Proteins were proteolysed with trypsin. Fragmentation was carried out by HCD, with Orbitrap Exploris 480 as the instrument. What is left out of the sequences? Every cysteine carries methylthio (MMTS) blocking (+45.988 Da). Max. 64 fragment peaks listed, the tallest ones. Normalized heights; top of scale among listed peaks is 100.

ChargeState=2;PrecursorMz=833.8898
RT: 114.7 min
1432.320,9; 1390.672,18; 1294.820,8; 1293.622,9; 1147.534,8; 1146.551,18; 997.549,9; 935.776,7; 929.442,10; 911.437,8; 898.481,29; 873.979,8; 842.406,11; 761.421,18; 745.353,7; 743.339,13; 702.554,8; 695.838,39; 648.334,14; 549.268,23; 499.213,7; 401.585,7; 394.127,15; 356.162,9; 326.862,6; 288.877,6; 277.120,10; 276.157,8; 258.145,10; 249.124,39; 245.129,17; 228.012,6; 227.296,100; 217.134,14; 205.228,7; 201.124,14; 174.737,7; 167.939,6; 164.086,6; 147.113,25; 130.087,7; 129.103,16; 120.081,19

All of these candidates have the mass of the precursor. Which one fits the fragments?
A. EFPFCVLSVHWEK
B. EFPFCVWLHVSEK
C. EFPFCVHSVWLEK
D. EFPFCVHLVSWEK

EFPFCVHLVSWEK, labeled D.

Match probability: 0.99
Peak annotations: 120.081 Imm-F; 129.103 y1-H2O; 130.087 y1-NH3; 147.113 y1; 217.134 int FP-CO; 245.129 int FP; 249.124 a2; 258.145 y2-H2O; 276.157 y2; 277.120 b2; 356.162 b3-H2O; 394.127 int PFC; 499.213 int CVHL; 549.268 y4; 648.334 y5; 695.838 y11²⁺; 743.339 int PFCVHL; 761.421 y6; 898.481 y7; 997.549 y8; 1146.551 y9; 1293.622 y10; 1390.672 y11